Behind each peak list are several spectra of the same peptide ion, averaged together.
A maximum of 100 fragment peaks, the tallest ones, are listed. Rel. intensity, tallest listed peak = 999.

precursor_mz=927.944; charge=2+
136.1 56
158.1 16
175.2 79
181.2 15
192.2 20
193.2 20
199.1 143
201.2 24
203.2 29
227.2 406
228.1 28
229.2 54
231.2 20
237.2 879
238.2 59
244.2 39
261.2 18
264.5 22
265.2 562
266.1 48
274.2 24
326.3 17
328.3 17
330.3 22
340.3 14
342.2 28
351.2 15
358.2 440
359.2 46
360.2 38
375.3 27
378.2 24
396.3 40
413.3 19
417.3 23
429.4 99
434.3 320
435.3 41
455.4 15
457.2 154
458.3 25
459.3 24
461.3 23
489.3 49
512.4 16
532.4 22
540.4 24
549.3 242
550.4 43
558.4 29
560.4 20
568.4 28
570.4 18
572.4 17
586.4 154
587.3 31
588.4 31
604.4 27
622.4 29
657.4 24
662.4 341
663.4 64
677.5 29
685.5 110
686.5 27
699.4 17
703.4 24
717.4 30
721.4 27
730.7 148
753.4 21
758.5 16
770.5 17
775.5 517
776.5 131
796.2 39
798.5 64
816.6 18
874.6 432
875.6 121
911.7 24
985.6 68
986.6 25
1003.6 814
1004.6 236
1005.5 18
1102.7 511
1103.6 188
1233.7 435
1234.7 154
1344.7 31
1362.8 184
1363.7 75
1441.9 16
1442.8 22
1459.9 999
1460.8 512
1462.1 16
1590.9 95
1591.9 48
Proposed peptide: TYMPEMVEVLIDC(+57.02)VR
Probability: 99%
Could also be: none in contention
Molecular formula: C80H131N19O25S3
Calculated mass: 1853.8726 Da
Matched intensity: 75%
Backbone bonds with an ion: 13 of 14
Residues whose order the peaks leave open: T1-Y2
Peak annotations: {"175.2": "y1", "274.2": "y2", "434.3": "y3", "549.3": "y4", "662.4": "y5", "775.5": "y6", "874.6": "y7", "1003.6": "y8", "1102.7": "y9", "1233.7": "y10", "1362.8": "y11", "1459.9": "y12", "730.7": "y12²⁺", "1590.9": "y13", "796.2": "y13²⁺", "265.2": "b2", "396.3": "b3", "622.4": "b5", "753.4": "b6", "417.3": "y3-NH3", "985.6": "y8-H2O", "1344.7": "y11-H2O", "1442.8": "y12-NH3", "378.2": "b3-H2O", "604.4": "b5-H2O", "237.2": "a2", "136.1": "imm. Y", "435.3": "y3 iso1", "550.4": "y4 iso1", "663.4": "y5 iso1", "776.5": "y6 iso1", "875.6": "y7 iso1", "1004.6": "y8 iso1", "1103.6": "y9 iso1", "1234.7": "y10 iso1", "1363.7": "y11 iso1", "1460.8": "y12 iso1", "1591.9": "y13 iso1"}

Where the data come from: Organism: Zea mays. The method of fragmentation was HCD. Fragments were measured at unit resolution, so match them within 0.5 m/z.